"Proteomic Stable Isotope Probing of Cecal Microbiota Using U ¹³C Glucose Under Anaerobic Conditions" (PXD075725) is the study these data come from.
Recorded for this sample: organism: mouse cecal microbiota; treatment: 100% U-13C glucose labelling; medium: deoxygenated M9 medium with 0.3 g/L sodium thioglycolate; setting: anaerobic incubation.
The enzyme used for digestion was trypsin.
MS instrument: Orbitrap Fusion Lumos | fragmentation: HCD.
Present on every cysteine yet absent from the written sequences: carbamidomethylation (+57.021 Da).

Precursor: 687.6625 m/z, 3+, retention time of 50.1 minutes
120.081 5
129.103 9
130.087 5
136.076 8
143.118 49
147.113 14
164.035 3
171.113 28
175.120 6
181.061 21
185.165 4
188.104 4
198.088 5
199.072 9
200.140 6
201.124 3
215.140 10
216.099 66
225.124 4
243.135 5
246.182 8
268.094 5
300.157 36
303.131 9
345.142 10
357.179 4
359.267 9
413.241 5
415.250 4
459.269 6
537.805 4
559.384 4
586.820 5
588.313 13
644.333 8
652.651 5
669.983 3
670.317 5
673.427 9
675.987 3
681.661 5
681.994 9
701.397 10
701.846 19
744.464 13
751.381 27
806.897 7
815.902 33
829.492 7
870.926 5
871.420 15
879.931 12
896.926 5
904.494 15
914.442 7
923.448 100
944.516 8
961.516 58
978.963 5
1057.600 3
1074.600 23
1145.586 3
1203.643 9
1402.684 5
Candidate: SQSQEVDDDIDKIENVAR (secure, 99%)
Chemical formula: C83H137N25O36
Monoisotopic mass: 2059.9658 Da
Mass error: -0.1 ppm
Explained intensity: 54%
Stretches of unproven order: S1-Q2, N15-A17
Peak identities:
mz,ion
175.120,y1
188.104,a2
198.088,b2-H2O
199.072,b2-NH3
215.140,int(IE-CO)
216.099,b2
225.124,int(IE-H2O)
243.135,int(IE)
303.131,b3
345.142,int(SQE)
357.179,int(QEV)
415.250,y7^2+
459.269,y4
586.820,y10^2+
588.313,y5
644.333,y11^2+
681.661,p-H2O^3+
681.994,p-NH3^3+
701.397,y6
701.846,y12^2+
751.381,y13^2+
806.897,y14-H2O^2+
815.902,y14^2+
829.492,y7
870.926,y15-H2O^2+
871.420,y15-NH3^2+
879.931,y15^2+
914.442,y16-H2O^2+
923.448,y16^2+
944.516,y8
978.963,y17-NH3^2+
1057.600,y9
1402.684,y12
Probably co-isolated: GIELGCANSILVK/2 at m/z 687.38, with y1 147.113, b2 171.113, y2 246.182, b3 300.157, y3 359.267, b4 413.241, y5 559.384, y6 673.427, y7 744.464, y8 904.494, y9 961.516, y10 1074.600, y11 1203.643